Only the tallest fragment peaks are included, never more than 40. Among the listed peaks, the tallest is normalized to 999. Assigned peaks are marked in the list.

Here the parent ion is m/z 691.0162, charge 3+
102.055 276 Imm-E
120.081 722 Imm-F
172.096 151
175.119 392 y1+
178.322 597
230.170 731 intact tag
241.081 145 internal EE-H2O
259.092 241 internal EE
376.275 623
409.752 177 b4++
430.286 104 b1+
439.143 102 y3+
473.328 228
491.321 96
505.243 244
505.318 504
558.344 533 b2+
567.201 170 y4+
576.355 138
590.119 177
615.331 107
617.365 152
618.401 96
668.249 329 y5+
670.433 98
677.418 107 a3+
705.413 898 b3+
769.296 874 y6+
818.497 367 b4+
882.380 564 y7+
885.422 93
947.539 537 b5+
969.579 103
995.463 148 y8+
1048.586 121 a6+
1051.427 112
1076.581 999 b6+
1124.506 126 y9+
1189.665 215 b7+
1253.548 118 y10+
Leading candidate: (+229.16)-K(+72.02)QFLEELLTTQC(+45.99)DR 75%; alternatively something unlisted 25%
Observed mass: 2070.027 Da

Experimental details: The sample was taken from Mus musculus. Digestion protease: trypsin. The data come from Orbitrap Fusion Lumos.